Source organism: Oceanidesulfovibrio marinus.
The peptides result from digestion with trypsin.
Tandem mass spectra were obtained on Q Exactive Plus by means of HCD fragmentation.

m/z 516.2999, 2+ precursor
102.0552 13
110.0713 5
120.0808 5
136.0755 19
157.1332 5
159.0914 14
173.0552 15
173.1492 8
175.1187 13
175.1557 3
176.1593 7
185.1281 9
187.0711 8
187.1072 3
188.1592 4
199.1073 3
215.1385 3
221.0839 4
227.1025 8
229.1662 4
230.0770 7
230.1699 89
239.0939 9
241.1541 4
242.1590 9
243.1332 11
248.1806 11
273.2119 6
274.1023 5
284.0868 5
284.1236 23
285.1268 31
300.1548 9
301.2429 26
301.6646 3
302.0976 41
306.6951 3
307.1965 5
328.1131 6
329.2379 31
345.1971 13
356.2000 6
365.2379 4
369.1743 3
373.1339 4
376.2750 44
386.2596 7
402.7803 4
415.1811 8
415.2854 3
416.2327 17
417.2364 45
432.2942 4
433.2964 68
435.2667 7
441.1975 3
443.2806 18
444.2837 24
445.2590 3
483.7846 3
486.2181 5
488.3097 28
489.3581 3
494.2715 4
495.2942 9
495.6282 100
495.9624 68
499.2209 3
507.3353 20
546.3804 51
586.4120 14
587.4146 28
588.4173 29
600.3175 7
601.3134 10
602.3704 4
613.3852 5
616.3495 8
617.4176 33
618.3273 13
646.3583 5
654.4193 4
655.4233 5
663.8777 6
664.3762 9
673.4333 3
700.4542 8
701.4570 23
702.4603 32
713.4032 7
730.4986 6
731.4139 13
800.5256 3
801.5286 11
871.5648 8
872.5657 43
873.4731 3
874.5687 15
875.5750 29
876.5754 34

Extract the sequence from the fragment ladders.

Taking the precursor at m/z 516.2999 with its charge of 2+, we get a neutral mass of 1030.585 Da.

y ions: C-terminus first, starting mass water plus a proton (19.018):
y1 376.2750: +357.2572 = K(+229.16)
y2 433.2964: +57.0214 = G
y3 546.3804: +113.0840 = L/I
y4 617.4176: +71.0372 = A
y5 730.4986: +113.0810 = L/I
Taking the last y ion from MH+ leaves 301.09 = a gap that could be D + W

The b ladder begins at 1.007 (a proton) and is read from the N-terminus:
b2 173.0552: +172.0479 = a gap that could be D + G
b3 302.0976: +129.0424 = E
b4 415.1811: +113.0835 = L/I
b5 486.2181: +71.0370 = A
Last b ion to whole peptide (MH+, less water): 527.36 = a stretch of undetermined residues

Partial sequence: [172.0479 Da]ELALGK[TMT6plex]. Mass does not tell L from I, so L stands for either.

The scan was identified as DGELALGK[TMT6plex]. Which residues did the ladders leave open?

Gap 172.0479 -> DG (172.048)
Calculated mass 1030.586 Da; observed 1030.585 Da.

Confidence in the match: 99%
Fragment ions:
102.0552 immonium E
173.0552 b2
230.1699 intact tag
274.1023 a3
284.0868 b3-H2O
302.0976 b3
376.2750 y1
415.1811 b4
415.2854 y2-H2O
433.2964 y2
486.2181 b5
546.3804 y3
617.4176 y4
730.4986 y5